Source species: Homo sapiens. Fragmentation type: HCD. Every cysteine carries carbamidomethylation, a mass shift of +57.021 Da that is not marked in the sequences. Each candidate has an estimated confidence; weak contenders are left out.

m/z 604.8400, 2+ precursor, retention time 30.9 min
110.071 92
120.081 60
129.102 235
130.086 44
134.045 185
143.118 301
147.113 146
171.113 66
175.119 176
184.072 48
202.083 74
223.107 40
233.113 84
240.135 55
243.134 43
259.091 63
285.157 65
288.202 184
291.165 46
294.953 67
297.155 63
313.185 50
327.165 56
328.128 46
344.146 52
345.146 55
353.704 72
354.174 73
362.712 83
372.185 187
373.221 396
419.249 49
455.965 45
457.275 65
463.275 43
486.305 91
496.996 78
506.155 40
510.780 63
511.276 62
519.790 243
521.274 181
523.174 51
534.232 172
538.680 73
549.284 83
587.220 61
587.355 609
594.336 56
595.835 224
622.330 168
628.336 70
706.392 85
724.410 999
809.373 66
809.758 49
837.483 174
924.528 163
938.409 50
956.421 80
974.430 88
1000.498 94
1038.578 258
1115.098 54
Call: GINSLHTLPTR
Probability correct: 0.99
Modifications: none
Elemental formula: C52H89N17O16
Monoisotopic mass: 1207.6673 Da
Share of listed intensity explained: 62%
Backbone bonds with an ion: 8 of 10
Protein: tRNA (34-2'-O)-methyltransferase regulator WDR6 (WDR6, Q9NNW5)
Residues the ladder does not order: G1-I2, P9-T10
Assignments:
110.071 92 imm(H)
120.081 60 ?
129.102 235 ?
130.086 44 ?
134.045 185 ?
143.118 301 a2
147.113 146 ?
171.113 66 b2
175.119 176 y1
184.072 48 int. NS-H2O
202.083 74 int. NS
223.107 40 ?
233.113 84 ?
240.135 55 ?
243.134 43 ?
259.091 63 ?
285.157 65 b3
288.202 184 ?
291.165 46 ?
294.953 67 ?
297.155 63 ?
313.185 50 ?
327.165 56 ?
328.128 46 ?
344.146 52 ?
345.146 55 ?
353.704 72 y6-H2O²⁺
354.174 73 b4-H2O
362.712 83 y6²⁺
372.185 187 b4
373.221 396 y3
419.249 49 y7²⁺
455.965 45 ?
457.275 65 ?
463.275 43 ?
486.305 91 y4
496.996 78 ?
506.155 40 ?
510.780 63 y9-H2O²⁺
511.276 62 y9-NH3²⁺
519.790 243 y9²⁺
521.274 181 ?
523.174 51 ?
534.232 172 ?
538.680 73 ?
549.284 83 ?
587.220 61 ?
587.355 609 y5
594.336 56 a6
595.835 224 parent-H2O²⁺
622.330 168 b6
628.336 70 ?
706.392 85 y6-H2O
724.410 999 y6
809.373 66 ?
809.758 49 ?
837.483 174 y7
924.528 163 y8
938.409 50 ?
956.421 80 ?
974.430 88 ?
1000.498 94 ?
1038.578 258 y9
1115.098 54 ?